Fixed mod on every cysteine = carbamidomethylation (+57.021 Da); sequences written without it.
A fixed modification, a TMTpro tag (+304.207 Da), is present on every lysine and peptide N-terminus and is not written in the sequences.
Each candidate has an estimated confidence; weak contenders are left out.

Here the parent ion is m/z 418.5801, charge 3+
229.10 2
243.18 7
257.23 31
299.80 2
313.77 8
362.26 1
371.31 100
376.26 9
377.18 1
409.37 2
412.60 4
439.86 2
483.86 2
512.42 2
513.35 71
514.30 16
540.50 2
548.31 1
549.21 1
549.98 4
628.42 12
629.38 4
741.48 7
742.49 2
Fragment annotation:
257.23  y(4)^2 or b(2)^2
313.77  b(3)^2
371.31  y(6)^2 or b(4)^2
376.26  b(1)
377.18  b(1) isotope
412.60  precursor-H2O^3
483.86  b(6)^2
513.35  y(4) or b(2)
628.42  y(5)
629.38  y(5) isotope
First choice: AHLDPQLR (99%)
PTMs: only the fixed ones; Calculated monoisotopic mass: 1252.7213 Da; Mass error: -2.2 ppm; Explained intensity: 83%; Bonds covered: 3 of 7; Protein: Pyruvate carboxylase, mitochondrial (PC, P11498); Position in protein: 281-288; Protein's organism: Homo sapiens; Cleavage: one end was not made by the enzyme

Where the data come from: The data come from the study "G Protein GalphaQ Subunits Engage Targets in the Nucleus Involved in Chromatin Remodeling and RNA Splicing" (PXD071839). Species: Homo sapiens. Conditions of this sample: strain: HEK293A; material: cells; extract: streptavidin pulldown of biotinylated proteins; multiplexed conditions: Galphaq(Q209L)-TurboID, Galphaq(wild type)-TurboID, TurboID-CaaX control. The digest was prepared with trypsin. Peptides were fragmented with CID and the spectra were recorded on Orbitrap Fusion. The fragment scans are low resolution (about ±0.5 m/z).